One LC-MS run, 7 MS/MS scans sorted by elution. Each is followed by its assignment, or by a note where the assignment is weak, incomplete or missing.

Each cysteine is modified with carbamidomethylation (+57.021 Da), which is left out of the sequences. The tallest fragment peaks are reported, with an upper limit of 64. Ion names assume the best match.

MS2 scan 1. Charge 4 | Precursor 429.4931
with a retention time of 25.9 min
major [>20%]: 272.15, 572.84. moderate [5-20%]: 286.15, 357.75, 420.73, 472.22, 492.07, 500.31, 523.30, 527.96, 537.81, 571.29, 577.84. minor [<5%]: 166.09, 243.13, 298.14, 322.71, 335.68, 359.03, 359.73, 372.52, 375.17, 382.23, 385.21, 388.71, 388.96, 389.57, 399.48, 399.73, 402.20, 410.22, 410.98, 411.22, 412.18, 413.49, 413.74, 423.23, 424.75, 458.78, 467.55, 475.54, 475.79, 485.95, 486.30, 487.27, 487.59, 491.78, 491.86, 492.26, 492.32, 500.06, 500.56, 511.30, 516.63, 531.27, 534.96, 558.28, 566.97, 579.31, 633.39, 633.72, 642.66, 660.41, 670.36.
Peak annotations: 357.75 y6++, 458.78 y8++, 523.30 y9++, 572.84 y10++, 382.23 y10+++, 375.17 b3, 472.22 b4, 571.29 b5, 670.36 b6, 413.49 parent-CH4SO++++, 413.74 parent-CH4SO++++ iso1
Leading candidate: IM(ox)NPVVESDKKRAVL - fairly confident

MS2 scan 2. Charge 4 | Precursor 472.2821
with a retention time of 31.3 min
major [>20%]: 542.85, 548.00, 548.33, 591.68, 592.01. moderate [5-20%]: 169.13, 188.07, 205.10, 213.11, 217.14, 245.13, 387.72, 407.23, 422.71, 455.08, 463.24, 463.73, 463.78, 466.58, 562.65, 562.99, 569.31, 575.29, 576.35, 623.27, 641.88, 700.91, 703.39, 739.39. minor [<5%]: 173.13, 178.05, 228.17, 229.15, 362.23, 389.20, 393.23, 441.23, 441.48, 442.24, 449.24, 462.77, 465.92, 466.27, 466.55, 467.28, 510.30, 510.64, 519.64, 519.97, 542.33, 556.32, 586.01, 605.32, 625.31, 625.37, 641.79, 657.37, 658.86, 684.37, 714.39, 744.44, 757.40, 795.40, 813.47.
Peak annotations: 542.85 y10++, 362.23 y10+++, 700.91 y13++, 510.30 y14+++, 548.00 y15+++, 591.68 y16+++, 245.13 b2, 217.14 a2, 510.64 y14+++ iso1, 548.33 y15+++ iso1, 592.01 y16+++ iso1
Leading candidate: LMIKGCVPGTKKRAITL - fairly confident

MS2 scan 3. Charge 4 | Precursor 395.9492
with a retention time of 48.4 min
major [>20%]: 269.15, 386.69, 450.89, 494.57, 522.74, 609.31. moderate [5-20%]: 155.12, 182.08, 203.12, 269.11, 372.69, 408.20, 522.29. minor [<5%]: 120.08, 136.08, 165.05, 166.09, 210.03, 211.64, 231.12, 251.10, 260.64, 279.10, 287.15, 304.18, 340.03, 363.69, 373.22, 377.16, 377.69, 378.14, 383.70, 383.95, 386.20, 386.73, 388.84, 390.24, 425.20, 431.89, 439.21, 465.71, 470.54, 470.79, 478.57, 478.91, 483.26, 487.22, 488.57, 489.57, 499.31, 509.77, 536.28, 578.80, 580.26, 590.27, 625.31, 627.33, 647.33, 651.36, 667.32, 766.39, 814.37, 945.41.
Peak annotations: 166.09 y1, 211.64 y3++, 269.15 y4++, 408.20 y6++, 465.71 y7++, 578.80 y9++, 386.20 y9+++, 647.33 y10++, 431.89 y10+++, 450.89 y11+++, 494.57 y12+++, 231.12 b2, 425.20 b4, 651.36 b6, 766.39 b7, 383.70 b7++, 522.74 b9++, 580.26 b10++, 667.32 y11-NH3++, 260.64 b5-H2O++, 203.12 a2, 251.10 DY-CO internal, 279.10 DY internal, 439.21 MGHL internal, 120.08 Imm-F, 136.08 Imm-Y
Leading candidate: VMGHLLDYDDKKF - confident

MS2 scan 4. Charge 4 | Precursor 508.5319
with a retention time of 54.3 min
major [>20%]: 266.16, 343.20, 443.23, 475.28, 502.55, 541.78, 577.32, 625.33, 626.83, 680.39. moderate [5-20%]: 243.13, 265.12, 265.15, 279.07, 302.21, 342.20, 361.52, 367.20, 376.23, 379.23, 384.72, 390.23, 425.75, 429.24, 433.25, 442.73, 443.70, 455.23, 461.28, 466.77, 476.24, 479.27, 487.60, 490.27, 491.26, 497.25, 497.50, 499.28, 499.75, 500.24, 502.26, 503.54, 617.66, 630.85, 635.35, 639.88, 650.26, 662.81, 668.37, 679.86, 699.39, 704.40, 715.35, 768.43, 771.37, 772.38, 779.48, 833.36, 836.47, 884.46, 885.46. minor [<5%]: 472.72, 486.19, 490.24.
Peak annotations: 541.78 y10++, 361.52 y10+++, 626.83 y12++, 680.39 b7, 390.23 b8++, 836.47 b9, 475.28 b10++, 466.77 b10-NH3++
Leading candidate: GGPRVVNVGIPGPGGKPRMW - tentative

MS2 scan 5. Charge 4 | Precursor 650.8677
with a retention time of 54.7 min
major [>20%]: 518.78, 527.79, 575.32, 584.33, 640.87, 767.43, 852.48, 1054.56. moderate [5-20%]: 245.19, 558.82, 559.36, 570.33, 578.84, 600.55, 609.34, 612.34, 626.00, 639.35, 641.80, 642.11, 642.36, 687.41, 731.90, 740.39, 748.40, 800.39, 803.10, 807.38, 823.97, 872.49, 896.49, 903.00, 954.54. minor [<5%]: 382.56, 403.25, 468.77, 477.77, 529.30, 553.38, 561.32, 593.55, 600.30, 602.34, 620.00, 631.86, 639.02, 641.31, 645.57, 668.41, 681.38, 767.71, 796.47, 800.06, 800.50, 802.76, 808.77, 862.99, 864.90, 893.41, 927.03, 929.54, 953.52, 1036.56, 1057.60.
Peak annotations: 748.40 y6, 382.56 y9+++, 681.38 y11++, 731.90 y12++, 767.43 y13++, 823.97 y14++, 852.48 y15++, 903.00 y16++, 602.34 y16+++, 553.38 b5, 668.41 b6, 796.47 b7, 954.54 b9, 477.77 b9++, 862.99 b16++, 927.03 b17++, 468.77 b9-H2O++, 561.32 b11-NH3++
Leading candidate: IRVAIDQTGIATTDRLKPERAIY - confident

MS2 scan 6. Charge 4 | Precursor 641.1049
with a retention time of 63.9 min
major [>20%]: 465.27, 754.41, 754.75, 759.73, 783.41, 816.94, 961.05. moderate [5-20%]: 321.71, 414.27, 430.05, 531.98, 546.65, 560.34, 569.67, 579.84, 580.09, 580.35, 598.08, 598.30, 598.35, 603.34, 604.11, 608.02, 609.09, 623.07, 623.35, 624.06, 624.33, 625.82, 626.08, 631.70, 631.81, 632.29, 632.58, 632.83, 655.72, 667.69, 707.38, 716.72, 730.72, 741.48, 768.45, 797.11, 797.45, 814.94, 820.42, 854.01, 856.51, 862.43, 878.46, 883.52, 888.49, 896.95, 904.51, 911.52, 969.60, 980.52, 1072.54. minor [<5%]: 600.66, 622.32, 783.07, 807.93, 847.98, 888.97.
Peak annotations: 465.27 y7++, 622.32 y10++, 707.38 y12++, 814.94 y14++, 667.69 y17+++, 716.72 y18+++, 754.41 y19+++, 797.11 y20+++, 598.08 y20++++, 623.35 y21++++, 414.27 b4, 603.34 b11++, 816.94 b15++, 911.52 y7-H2O, 807.93 b15-H2O++, 754.75 y19+++ iso1, 797.45 y20+++ iso1
Leading candidate: ATKLFPKFSQGLAQDPTTRRIW - fairly confident

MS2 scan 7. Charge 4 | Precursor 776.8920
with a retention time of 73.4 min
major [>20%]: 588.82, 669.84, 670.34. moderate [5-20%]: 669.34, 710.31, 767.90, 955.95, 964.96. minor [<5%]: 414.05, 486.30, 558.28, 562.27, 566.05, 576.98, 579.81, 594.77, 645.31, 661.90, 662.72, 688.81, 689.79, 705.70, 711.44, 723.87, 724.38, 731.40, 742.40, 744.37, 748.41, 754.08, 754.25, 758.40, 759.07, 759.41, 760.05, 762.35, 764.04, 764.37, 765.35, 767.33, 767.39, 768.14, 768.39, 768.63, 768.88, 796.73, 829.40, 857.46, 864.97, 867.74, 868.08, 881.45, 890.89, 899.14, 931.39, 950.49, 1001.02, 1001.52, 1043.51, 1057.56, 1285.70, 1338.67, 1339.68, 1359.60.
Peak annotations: 486.30 y4, 588.82 y10++, 724.38 y13++, 864.97 y16++, 576.98 y16+++, 950.49 y18++, 1001.02 y19++, 1057.56 y20++, 857.46 y24+++, 688.81 b13++, 829.40 b16++, 964.96 b19++, 594.77 b11-NH3++, 1359.60 b13-NH3, 955.95 b19-H2O++, 1001.52 y19++ iso1
Leading candidate: QSGM(ox)DSVRNLTGNPIAGVDPHELVDTRPL - fairly confident

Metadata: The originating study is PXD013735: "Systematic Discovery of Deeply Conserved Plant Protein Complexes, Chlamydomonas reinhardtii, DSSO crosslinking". The biological material was derived from Chlamydomonas reinhardtii. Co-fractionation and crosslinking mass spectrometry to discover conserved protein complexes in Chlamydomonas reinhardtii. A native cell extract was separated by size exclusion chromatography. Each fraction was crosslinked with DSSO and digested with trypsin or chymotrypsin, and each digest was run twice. Recorded for this sample: run type: fraction series; strain: UTEX 90; material: whole-cell native extract; treatment: DSSO crosslinking (0.5 mM, 1 hour); extract: size exclusion chromatography fraction of native extract; fraction: SEC fraction 15. Digestion was done with chymotrypsin. Spectra from Orbitrap Fusion Lumos, fragmentation method CID.